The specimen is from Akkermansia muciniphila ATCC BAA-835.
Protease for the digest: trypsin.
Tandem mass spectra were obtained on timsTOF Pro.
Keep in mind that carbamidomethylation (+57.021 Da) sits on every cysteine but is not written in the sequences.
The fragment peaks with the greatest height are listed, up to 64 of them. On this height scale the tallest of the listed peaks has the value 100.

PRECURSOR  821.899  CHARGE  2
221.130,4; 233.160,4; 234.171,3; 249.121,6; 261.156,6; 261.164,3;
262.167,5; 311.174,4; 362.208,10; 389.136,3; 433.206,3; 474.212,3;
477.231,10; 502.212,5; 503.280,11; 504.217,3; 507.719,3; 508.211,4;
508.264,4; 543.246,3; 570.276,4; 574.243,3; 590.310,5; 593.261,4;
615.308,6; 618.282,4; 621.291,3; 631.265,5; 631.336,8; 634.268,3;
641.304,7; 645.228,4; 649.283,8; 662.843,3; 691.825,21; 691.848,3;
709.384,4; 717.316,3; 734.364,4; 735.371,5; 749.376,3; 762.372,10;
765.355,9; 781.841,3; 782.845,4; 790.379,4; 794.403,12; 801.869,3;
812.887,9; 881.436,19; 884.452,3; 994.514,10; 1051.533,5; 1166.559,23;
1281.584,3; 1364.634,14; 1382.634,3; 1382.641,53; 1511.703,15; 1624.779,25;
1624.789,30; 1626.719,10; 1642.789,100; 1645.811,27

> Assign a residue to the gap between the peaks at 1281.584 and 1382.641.
Measured gap 101.057 versus residue mass 101.048: a match to threonine (T).

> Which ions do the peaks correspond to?
503.280 y5, 631.336 y6, 794.403 y7, 881.436 y8, 994.514 y9, 1051.533 y10, 1166.559 y11, 1281.584 y12, 641.304 y12^2, 1382.641 y13, 691.825 y13^2, 765.355 y14^2, 261.164 b2, 362.208 b3, 477.231 b4, 649.283 b6, 762.372 b7, 1364.634 y13-H2O, 1511.703 y14-H2O, 574.243 b5-H2O, 631.265 b6-H2O, 621.291 a6, 812.887 precursor-H2O^2, 1642.789 precursor, 221.130 internal FT-CO, 249.121 internal FT

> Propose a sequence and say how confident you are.
IFTDN[Deamidated]GISYQAEGVK
Certainty: almost certain
Other possibilities: none in contention

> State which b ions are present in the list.
b2, b3, b4, b6 and b7.